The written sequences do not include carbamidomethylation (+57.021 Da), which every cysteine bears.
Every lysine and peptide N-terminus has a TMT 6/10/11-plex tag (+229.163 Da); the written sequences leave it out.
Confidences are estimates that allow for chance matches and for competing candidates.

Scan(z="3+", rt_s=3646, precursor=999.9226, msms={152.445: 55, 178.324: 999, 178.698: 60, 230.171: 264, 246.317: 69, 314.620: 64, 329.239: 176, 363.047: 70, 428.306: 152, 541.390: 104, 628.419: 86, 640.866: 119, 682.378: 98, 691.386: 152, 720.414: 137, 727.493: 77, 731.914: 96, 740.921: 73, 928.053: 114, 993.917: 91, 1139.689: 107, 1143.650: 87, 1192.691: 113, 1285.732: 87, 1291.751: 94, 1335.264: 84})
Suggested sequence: VVLSVSSGGQHTVLLVKDKEQS - secure
PTMs: only the fixed ones | Calculated mass: 2996.7479 Da | Precursor mass error: -0.6 ppm | Matched intensity: 64% | Cleavages seen: 12 of 21 | Protein's organism: Homo sapiens | Neutral mass: 2996.746 Da | Residues whose order the peaks leave open: S6-Q10, K17-D18, K19-S22
What each peak is: 230.171: intact tag; 329.239: b1; 428.306: b2; 691.386: b12^2+; 720.414: y4; 640.866: b11^2+; 928.053: y12^2+; 1192.691: y6; 1139.689: b18^2+; 541.390: b3; 682.378: b12-H2O^2+; 731.914: b13-H2O^2+; 1291.751: y7; 993.917: p-H2O^3+; 1285.732: y20^2+; 1143.650: b10; 628.419: b4; 1335.264: y21^2+; 727.493: b5; 740.921: b13^2+

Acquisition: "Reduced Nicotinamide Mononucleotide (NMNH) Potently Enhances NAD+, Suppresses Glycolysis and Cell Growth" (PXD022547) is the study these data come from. Sample organism: Homo sapiens. Conditions of this sample: material: cultured cells. Proteolysis: trypsin. The instrument was Orbitrap Fusion Lumos, and the fragmentation method was HCD.